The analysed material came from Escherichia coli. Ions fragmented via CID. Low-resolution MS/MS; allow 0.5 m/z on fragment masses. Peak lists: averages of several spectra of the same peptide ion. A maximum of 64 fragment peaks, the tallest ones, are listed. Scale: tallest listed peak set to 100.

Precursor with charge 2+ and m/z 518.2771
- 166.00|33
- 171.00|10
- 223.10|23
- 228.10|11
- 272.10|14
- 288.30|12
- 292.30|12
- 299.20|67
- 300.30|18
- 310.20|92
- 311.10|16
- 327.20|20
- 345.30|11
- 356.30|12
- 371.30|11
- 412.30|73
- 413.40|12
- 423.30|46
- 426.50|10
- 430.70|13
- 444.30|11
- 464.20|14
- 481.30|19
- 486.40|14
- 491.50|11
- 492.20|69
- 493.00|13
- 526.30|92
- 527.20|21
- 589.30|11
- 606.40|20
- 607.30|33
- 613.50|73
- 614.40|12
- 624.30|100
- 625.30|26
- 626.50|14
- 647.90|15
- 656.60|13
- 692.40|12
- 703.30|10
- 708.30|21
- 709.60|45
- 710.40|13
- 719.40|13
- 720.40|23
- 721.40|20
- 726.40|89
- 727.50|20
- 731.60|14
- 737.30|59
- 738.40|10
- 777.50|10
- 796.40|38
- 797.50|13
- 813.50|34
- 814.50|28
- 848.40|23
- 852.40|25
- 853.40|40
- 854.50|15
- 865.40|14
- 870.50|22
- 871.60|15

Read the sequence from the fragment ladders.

A neutral mass of 1034.540 Da follows from the precursor at m/z 518.2771 with charge 2+.

y series | from C-terminus | start H2O + H+ (19.018):
y1 166.00: +146.98 = F
y2 223.10: +57.10 = G
y3 310.20: +87.10 = S
y4 423.30: +113.10 = L/I
y6 624.30: +201.00 = tentatively N + S, order unknown
y7 737.30: +113.00 = L/I
y8 865.40: +128.10 = K/Q
Last y ion to MH+: 170.15 = tentatively A + V, or G + L/I, order unknown

b ions in order from the N-terminus, measured from a proton (1.007):
b2 171.00: +169.99 = tentatively A + V, or G + L/I, order unknown
b3 299.20: +128.20 = K/Q
b4 412.30: +113.10 = L/I
b5 526.30: +114.00 = N
b6 613.50: +87.20 = S
b7 726.40: +112.90 = L/I
b8 813.50: +87.10 = S
b9 870.50: +57.00 = G
Beyond the last b ion, up to the whole peptide (MH+, less water): 147.04 = F

Partial sequence: <169.99>(K/Q)LNSLSGF. I and L are not distinguished.

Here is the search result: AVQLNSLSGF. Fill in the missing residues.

AV accounts for the 169.99 gap (calc. 170.106).
Peptide mass: 1034.540 Da (calculated).

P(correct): 99%
Assigned peaks: y1 (166.00) | b2 (171.00) | y2 (223.10) | b3 (299.20) | y3 (310.20) | b4 (412.30) | b4 M+1 (413.40) | y4 (423.30) | b5 (526.30) | b5 M+1 (527.20) | b6 (613.50) | b6 M+1 (614.40) | y6 (624.30) | y6 M+1 (625.30) | y7-H2O (719.40) | y7-NH3 (720.40) | b7 (726.40) | b7 M+1 (727.50) | y7 (737.30) | y7 M+1 (738.40) | b8-NH3 (796.40) | b8-NH3 M+1 (797.50) | b8 (813.50) | y8-NH3 (848.40) | b9-H2O (852.40) | y8 (865.40) | b9 (870.50) | b9 M+1 (871.60)